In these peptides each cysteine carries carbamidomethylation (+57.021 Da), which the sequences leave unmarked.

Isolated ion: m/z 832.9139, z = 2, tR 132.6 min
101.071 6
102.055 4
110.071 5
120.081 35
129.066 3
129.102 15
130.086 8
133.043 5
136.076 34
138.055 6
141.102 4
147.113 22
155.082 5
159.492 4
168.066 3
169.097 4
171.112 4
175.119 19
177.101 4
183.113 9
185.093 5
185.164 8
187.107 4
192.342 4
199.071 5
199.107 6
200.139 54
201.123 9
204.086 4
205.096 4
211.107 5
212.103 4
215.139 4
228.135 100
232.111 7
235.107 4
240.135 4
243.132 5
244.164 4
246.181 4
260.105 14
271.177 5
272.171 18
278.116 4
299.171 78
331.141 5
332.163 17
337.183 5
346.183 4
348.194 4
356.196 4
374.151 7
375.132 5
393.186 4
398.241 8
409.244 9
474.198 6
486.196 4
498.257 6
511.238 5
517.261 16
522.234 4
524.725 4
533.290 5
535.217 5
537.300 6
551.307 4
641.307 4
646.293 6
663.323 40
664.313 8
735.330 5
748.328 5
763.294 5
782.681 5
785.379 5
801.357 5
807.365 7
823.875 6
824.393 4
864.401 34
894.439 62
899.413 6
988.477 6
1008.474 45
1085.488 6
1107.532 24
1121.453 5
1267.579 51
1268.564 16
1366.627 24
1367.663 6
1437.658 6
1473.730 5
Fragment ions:
147.113	y1 +K
246.181	y2 +V
409.244	y3 +Y
537.300	y4 +Q
894.439	y7 +PEM
1008.474	y8 +N
1107.532	y9 +V
1267.579	y10 +C
1366.627	y11 +V
1437.658	y12 +A
228.135	b2 +NL
299.171	b3 +A
398.241	b4 +V
129.102	y1-H2O
130.086	y1-NH3
211.107	b2-NH3
200.139	a2
271.177	a3
824.393	prec-NH3^2
171.112	internal AV
212.103	internal NP
232.111	internal VC-CO
260.105	internal VC
331.141	internal AVC
374.151	internal CVN
522.234	internal MQYV
748.328	internal PEMQYV
101.071	imm(Q)
102.055	imm(E)
133.043	imm(C(cam))
136.076	imm(Y)
Interpretation: NLAVCVNPEMQYVK 99%
Formula: C72H117N19O22S2 | Calculated mass: 1663.8062 Da | Explained intensity: 57% | Bonds covered: 10 of 13 | Protein: Isoleucine--tRNA ligase, cytoplasmic (IARS1, P41252) | Residues: 233-246 | Organism: Homo sapiens | Residues the ladder does not order: N1-L2, P8-M10

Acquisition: The sample was obtained from Homo sapiens. Precursor fragmentation: HCD.